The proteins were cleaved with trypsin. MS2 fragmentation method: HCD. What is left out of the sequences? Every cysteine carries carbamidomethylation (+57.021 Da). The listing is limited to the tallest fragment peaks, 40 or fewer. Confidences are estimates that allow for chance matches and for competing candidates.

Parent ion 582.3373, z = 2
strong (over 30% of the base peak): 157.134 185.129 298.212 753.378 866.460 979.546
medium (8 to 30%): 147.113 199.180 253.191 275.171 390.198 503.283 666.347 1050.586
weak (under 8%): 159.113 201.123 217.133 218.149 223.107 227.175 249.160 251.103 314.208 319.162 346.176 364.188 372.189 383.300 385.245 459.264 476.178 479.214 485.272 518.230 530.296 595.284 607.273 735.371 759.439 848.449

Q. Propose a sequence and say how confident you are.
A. IALISYIDGAK (confidence 99%)

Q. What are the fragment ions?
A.
mz,ion
147.113,y1
157.134,a2
185.129,b2
199.180,internal LI-CO
201.123,y2-NH3
218.149,y2
223.107,internal SY-CO
227.175,internal LI
251.103,internal SY
275.171,y3
298.212,b3
314.208,internal LIS
346.176,internal ISY-H2O
364.188,internal ISY
372.189,y4-H2O
385.245,internal ALIS
390.198,y4
479.214,internal SYID
485.272,y5-H2O
503.283,y5
666.347,y6
735.371,y7-H2O
753.378,y7
848.449,y8-H2O
866.460,y8
979.546,y9
1050.586,y10

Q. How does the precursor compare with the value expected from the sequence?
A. Referenced to the computed m/z of 582.3372, the error is +0.2 ppm.

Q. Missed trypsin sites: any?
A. No missed sites.

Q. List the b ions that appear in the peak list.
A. b2 and b3.

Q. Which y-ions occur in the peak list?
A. y1, y2, y3, y4, y5, y6, y7, y8, y9 and y10.